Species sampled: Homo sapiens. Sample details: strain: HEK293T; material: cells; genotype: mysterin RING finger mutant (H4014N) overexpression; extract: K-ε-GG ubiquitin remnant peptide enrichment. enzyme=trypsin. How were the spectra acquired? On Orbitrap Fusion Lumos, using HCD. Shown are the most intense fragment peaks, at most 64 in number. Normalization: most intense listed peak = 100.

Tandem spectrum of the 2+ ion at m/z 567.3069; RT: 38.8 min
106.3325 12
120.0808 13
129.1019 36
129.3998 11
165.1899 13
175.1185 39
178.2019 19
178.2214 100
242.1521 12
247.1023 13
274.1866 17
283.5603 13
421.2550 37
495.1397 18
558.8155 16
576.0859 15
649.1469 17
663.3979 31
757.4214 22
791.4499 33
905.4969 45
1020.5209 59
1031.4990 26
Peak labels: {"175.1185": "y1 +R", "274.1866": "y2 +V", "421.2550": "y3 +F", "663.3979": "y4 +K[GG]", "791.4499": "y5 +Q", "905.4969": "y6 +N", "1020.5209": "y7 +D", "120.0808": "imm. F"}
Ranking:
1) IDNQK[GG]FVR 0.99
Modified residues: a diglycine remnant of ubiquitin on K5
Molecular formula: C49H80N16O15
Mass error: +0.3 ppm
Bonds covered: 7 of 7
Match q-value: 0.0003
From protein: RNA ligase 1 (RLIG1, Q8N999)
Position in protein: 310-317
Measured neutral mass: 1132.599 Da